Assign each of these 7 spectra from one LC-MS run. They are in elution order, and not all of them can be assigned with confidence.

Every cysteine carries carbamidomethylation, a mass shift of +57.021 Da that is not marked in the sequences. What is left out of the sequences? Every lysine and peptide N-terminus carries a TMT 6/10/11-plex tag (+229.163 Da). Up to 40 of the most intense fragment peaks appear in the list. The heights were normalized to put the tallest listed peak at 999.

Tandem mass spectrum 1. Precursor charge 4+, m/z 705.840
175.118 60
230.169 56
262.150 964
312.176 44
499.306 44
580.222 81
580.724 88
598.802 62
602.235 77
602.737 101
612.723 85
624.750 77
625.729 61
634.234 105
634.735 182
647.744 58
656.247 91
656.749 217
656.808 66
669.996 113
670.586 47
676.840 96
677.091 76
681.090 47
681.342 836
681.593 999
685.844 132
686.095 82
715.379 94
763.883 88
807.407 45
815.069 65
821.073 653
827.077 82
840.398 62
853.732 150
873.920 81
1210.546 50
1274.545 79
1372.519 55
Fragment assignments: p-H3PO4++++ M+1 (681.593); y2 (262.150); p-H3PO4++++ (681.342); b21+++ (853.732); y18+++ (669.996); b5-H3PO4 (715.379); b12-H3PO4++ (763.883); y15++ (840.398); y11++ (598.802); y1 (175.118); cleaved tag (230.169); y7-NH3 (807.407); b3-H3PO4 (499.306)
Best hit: SLS[+79.9663]TDTARPEQEPSSTPRPPDSR, probability 40%; alternatively S[+79.9663]LSTDTARPEQEPSSTPRPPDSR, probability 40%; alternatively SLST[+79.9663]DTARPEQEPSSTPRPPDSR, probability 5%
Same sequence; the site is what is uncertain.
Species: Danio rerio

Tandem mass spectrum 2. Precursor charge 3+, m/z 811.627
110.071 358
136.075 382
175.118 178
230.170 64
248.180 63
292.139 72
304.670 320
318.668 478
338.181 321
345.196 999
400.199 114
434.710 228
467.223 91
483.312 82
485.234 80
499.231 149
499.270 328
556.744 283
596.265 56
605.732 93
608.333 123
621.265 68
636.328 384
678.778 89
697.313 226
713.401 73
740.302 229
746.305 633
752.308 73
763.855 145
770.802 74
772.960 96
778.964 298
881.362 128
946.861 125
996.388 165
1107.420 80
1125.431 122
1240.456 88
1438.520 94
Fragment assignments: b1 (345.196); b4++ (318.668); b4 (636.328); Imm-Y (136.075); Imm-H (110.071); b3 (499.270); y2 (338.181); p-H3PO4+++ (778.964); b8-H3PO4++ (556.744); b6-H3PO4++ (434.710); y5 (697.313); y1 (175.118); y8-H3PO4 (996.388); b7-H3PO4++ (499.231); y7-H3PO4 (881.362); a4 (608.333); y9-H3PO4 (1125.431); b5++ (400.199); b8++ (605.732); y3 (467.223); b10-H3PO4++ (678.778); y10-H3PO4 (1240.456); internal PGH (292.139); b9-H3PO4++ (621.265); cleaved tag (230.170); y4 (596.265)
Best hit: DPGHYS[+79.9663]EDEDS[+79.9663]DTEEYR, probability 98%
Calculated monoisotopic mass: 2431.8569 Da
Cleavages seen: 10 of 16
Species: Danio rerio
Order not fixed by the main ion series: P2-G3, S6-D8, E9-D12

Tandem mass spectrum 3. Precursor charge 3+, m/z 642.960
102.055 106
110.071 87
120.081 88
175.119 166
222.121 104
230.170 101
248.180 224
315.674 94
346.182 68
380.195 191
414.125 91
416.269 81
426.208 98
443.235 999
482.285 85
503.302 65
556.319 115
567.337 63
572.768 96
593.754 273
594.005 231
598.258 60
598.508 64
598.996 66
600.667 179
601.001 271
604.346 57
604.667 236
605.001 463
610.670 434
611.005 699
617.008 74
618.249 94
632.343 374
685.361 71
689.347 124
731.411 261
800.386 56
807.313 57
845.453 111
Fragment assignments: y4 (443.235); b4 (632.343); b5 (731.411); y1 (175.119); y5 (556.319); b6 (845.453); Imm-E (102.055); y4++ (222.121); cleaved tag (230.170); y4-NH3 (426.208); b2 (416.269); y6 (685.361); y3 (346.182); b3 (503.302); a4 (604.346); y7 (800.386)
Best hit: SVSEVNS[+79.9663]DDEIPGNR, probability 99%
Calculated monoisotopic mass: 1925.8571 Da
Cleavages seen: 11 of 14
Species: Danio rerio
Order not fixed by the main ion series: S1-V2, S7-D8, G13-N14

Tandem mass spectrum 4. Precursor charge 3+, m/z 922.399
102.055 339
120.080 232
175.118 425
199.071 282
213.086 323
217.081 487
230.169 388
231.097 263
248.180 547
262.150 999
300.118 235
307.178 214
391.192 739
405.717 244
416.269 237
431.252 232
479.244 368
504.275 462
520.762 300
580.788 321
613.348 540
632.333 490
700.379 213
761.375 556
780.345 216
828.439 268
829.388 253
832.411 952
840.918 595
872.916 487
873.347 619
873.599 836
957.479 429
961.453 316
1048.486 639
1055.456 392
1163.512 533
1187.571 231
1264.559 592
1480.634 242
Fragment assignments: y2 (262.150); y7 (832.411); y3 (391.192); y9 (1048.486); y11 (1264.559); y6 (761.375); b4-H3PO4 (613.348); y10 (1163.512); y5 (632.333); internal ES (217.081); y4 (504.275); b7-H3PO4 (957.479); y1 (175.118); b7 (1055.456); cleaved tag (230.169); Imm-E (102.055); internal ET-H2O (213.086); y8 (961.453); internal ES-H2O (199.071); b6-H3PO4 (828.439); internal ET (231.097); y13 (1480.634); b2 (416.269); b9-H3PO4 (1187.571); b5-H2O (780.345); b5-H3PO4 (700.379)
Best hit: SVS[+79.9663]QSQETESETDSEAEQIESR, probability 95%
Calculated monoisotopic mass: 2764.1763 Da
Cleavages seen: 14 of 21
Species: Danio rerio
Order not fixed by the main ion series: S1-V2, S3-E7, T8-E9, S10-E11

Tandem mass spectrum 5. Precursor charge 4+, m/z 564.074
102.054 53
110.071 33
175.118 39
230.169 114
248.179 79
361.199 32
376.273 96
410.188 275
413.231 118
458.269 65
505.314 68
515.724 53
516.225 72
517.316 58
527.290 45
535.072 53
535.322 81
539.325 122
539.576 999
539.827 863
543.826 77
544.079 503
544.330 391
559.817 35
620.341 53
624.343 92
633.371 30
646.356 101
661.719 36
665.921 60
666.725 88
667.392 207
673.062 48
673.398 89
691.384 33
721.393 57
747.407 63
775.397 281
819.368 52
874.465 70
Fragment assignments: p-H3PO4++++ (539.576); p-H3PO4++++ M+1 (539.827); b5-H3PO4++ (413.231); cleaved tag (230.169); y1 (376.273); y2 (505.314); y4 (747.407); y7++ (665.921); Imm-E (102.054); p-NH3++++ (559.817); y3 (633.371)
Best hit: MRPQT[+79.9663]LKLNQEK, probability 99%
Calculated monoisotopic mass: 2252.2685 Da
Cleavages seen: 5 of 11
Species: Danio rerio
Order not fixed by the main ion series: M1-T5, L6-L8

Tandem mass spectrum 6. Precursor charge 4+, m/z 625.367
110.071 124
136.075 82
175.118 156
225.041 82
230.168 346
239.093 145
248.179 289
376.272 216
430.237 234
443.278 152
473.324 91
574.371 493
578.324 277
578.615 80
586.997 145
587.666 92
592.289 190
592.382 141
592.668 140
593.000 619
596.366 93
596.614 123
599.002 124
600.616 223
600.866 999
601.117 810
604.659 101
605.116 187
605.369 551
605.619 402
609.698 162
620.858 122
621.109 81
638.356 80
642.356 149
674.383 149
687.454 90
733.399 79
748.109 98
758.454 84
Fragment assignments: p-H3PO4++++ (600.866); p-H3PO4++++ M+1 (601.117); y3 (574.371); cleaved tag (230.168); y1 (376.272); b4-H3PO4++ (443.278); b10+++ (642.356); p-H2O++++ (620.858); b9+++ (604.659); y4 (687.454); y9++ (758.454); p-NH3++++ (621.109)
Best hit: KTNT[+79.9663]EEKNVLPTK, probability 65%; alternatively KT[+79.9663]NTEEKNVLPTK, probability 25%
Same sequence; the site is what is uncertain.
Species: Danio rerio

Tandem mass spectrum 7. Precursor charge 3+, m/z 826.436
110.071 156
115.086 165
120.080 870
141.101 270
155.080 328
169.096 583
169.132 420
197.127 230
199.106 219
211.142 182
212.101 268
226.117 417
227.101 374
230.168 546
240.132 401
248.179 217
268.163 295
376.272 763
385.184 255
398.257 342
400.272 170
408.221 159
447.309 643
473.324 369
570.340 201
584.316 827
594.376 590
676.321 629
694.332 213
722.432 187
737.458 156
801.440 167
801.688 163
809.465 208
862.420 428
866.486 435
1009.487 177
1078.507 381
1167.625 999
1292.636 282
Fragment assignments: y9 (1167.625); Imm-F (120.080); y9++ (584.316); y1 (376.272); y2 (447.309); b4-H2O (676.321); y3 (594.376); internal PA (169.096); cleaved tag (230.168); y6 (866.486); b6 (862.420); b8-H2O (1078.507); b2-H3PO4 (398.257); internal PG (155.080); b10-H2O (1292.636); internal PA-CO (141.101); internal PT (199.106); b4 (694.332); y5 (809.465); y4 (722.432); b7 (1009.487)
Best hit: VS[+79.9663]PTPAFSLTPGFGSQFAK, probability 99%
Calculated monoisotopic mass: 2476.2809 Da
Cleavages seen: 10 of 18
Species: Danio rerio
Order not fixed by the main ion series: V1-T4, P5-A6, S8-T10, P11-F13

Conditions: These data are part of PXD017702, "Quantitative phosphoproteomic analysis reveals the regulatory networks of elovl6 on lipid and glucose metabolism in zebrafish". The origin of the sample is Danio rerio. Liver lysis in 8 M urea, trypsin digestion, TMT labelling and pooling, high-pH reverse-phase fractionation into 6 fractions, IMAC phosphopeptide enrichment; nanoLC (EASY-nLC 1000) Q Exactive Plus DDA, HCD. Sample conditions: material: liver; extract: IMAC phosphopeptide enrichment; tmt mix: wild type and elovl6 knockout livers. Peptides were produced with trypsin as the protease. The mass spectrometer used was Q Exactive Plus, with HCD as the fragmentation method.